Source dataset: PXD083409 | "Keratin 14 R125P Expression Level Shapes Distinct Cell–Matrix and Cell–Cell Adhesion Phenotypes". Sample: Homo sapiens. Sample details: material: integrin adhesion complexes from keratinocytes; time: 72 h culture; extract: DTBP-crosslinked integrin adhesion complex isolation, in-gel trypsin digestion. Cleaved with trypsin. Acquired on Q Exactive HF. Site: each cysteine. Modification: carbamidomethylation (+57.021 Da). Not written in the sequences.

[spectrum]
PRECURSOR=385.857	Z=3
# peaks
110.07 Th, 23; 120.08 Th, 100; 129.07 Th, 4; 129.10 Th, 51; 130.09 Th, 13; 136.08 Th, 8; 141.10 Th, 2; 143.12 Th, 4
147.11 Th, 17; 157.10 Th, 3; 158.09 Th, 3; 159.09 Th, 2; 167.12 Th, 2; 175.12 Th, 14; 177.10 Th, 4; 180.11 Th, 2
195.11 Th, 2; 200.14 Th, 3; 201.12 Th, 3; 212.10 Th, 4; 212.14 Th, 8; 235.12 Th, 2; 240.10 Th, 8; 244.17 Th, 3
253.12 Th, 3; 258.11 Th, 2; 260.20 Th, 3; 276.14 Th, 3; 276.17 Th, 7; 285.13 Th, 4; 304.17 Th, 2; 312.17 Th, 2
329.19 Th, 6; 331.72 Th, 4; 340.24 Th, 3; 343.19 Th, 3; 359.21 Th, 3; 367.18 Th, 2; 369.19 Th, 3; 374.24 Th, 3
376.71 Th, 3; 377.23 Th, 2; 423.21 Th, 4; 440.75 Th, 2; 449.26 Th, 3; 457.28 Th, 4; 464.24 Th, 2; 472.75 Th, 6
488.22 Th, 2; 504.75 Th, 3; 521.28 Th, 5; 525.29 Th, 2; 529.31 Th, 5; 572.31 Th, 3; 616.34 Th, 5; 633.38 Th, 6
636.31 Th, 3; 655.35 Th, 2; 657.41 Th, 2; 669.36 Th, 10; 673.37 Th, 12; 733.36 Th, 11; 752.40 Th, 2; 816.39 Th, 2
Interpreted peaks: 120.08 = immonium F, 129.10 = y1-H2O, 147.11 = y1, 130.09 = y1-NH3, 733.36 = y6, 669.36 = y6-CH4SO, 276.17 = b2, 472.75 = y8-CH4SO²⁺, 521.28 = y4, 457.28 = y4-CH4SO, 423.21 = b3, 212.10 = b3²⁺, 504.75 = y8²⁺, 260.20 = y2, 359.21 = b3-CH4SO, 572.31 = y5-CH4SO, 636.31 = y5, 374.24 = y3, 488.22 = internal-KM[+15.9949]PD, 816.39 = y7-CH4SO, 367.18 = y6²⁺
Suggested sequence: FKM[+15.9949]PDM[+15.9949]NIK
Est. probability: 0.99
Modifications: oxidation on M3 and oxidation on M6
Molecular formula: C50H82N12O15S2
Calculated mass: 1154.5464 Da
Explained intensity: 58%
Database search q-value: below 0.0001
Species: Homo sapiens
Measured neutral mass: 1154.549 Da
Stretches of unproven order: none